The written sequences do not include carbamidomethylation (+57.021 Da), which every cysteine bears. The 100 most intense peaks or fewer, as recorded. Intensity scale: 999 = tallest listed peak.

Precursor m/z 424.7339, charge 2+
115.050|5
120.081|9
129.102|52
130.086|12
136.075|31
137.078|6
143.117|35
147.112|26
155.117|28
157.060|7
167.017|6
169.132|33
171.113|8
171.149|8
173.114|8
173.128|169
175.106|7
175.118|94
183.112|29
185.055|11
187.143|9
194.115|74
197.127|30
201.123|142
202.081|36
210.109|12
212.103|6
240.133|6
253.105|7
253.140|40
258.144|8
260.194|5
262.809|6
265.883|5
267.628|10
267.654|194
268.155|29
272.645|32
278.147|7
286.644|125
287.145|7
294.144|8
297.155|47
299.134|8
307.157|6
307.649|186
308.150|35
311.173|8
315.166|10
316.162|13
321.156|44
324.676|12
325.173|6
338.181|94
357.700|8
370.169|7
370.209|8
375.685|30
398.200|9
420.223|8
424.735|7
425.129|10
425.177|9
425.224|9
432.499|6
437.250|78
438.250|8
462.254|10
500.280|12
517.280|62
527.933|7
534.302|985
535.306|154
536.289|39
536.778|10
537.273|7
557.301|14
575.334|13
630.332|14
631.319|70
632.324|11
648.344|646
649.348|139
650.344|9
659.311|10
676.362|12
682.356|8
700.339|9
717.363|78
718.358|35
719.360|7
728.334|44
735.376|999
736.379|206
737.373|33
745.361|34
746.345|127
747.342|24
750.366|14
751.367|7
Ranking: {"ISNPVYR": "99%"}
Modifications: none; Formula: C38H61N11O11; Monoisotopic mass: 847.4552 Da; Protein's organism: Homo sapiens; Precursor neutral mass: 847.453 Da; Order not fixed by the main ion series: none
Fragment assignments:
- 175.118: y1
- 338.181: y2
- 437.250: y3
- 534.302: y4
- 267.654: y4^2+
- 648.344: y5
- 324.676: y5^2+
- 735.376: y6
- 201.123: b2
- 315.166: b3
- 321.156: y2-NH3
- 420.223: y3-NH3
- 517.280: y4-NH3
- 631.319: y5-NH3
- 316.162: y5-NH3^2+
- 717.363: y6-H2O
- 183.112: b2-H2O
- 297.155: b3-H2O
- 173.128: a2
- 424.735: precursor^2+
- 169.132: internal PV-CO
- 197.127: internal PV
- 202.081: internal SN
- 212.103: internal NP
- 299.134: internal SNP
- 311.173: internal NPV
- 398.200: internal SNPV
- 136.075: imm(Y)
- 137.078: imm(Y) 13C
- 268.155: y4^2+ 13C
- 438.250: y3 13C
- 535.306: y4 13C
- 632.324: y5-NH3 13C
- 649.348: y5 13C
- 736.379: y6 13C

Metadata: Organism of origin: Homo sapiens. Cleaved with trypsin. For these spectra the fragmentation method was HCD.